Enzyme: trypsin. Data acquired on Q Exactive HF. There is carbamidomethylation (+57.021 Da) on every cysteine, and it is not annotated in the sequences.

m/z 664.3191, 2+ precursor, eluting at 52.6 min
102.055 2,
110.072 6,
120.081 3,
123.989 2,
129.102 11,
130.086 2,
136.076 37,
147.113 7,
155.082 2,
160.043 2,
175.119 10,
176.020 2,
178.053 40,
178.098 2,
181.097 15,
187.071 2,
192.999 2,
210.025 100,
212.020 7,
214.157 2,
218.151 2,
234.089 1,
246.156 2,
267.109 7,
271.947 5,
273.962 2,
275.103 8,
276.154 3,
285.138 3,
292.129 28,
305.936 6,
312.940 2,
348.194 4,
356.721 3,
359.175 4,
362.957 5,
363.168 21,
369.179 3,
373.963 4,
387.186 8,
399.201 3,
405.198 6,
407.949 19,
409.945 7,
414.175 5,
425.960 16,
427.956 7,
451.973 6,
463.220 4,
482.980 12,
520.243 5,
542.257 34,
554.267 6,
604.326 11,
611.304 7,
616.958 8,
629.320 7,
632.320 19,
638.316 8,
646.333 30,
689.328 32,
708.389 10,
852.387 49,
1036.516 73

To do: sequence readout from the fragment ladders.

With a charge of 2+, the precursor at m/z 664.3191 amounts to 1326.624 Da as a neutral molecule.

y series read C-terminus first; origin at water plus a proton (19.018):
y1 147.113: +128.095 = K
y2 276.154: +129.041 = E
y3 405.198: +129.044 = E
y4 542.257: +137.059 = H
y5 689.328: +147.071 = F
y6 852.387: +163.059 = Y
y8 1036.516: +184.129 = maybe A + L/I; order not shown
What is left from the last y ion to MH+: 291.11 = maybe Q + Y; order not shown

Here is the b series, read from the N-terminus and starting from a proton (1.007):
b2 292.129: +291.122 = maybe Q + Y; order not shown
b3 363.168: +71.039 = A

Joining the ladders at b 363.168 and y 852.387: 113.08 = L/I

From these steps alone: {291.122}ALYFHEEK. L is written for L/I.

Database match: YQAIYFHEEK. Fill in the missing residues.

YQ weighs 291.122, for the gap of 291.122.
Its calculated mass is 1326.624 Da, and the precursor gives 1326.624.

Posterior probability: 0.99
Assignments: y8 at 1036.516, y6 at 852.387, Y immonium at 136.076, y4 at 542.257, y5 at 689.328, b2 at 292.129, b3 at 363.168, y1-H2O at 129.102, b2-NH3 at 275.103, y3-H2O at 387.186, int. HE at 267.109, y1 at 147.113, H immonium at 110.072, y3 at 405.198, int. FHE at 414.175, int. AIY at 348.194, F immonium at 120.081, y2 at 276.154, y1-NH3 at 130.086, E immonium at 102.055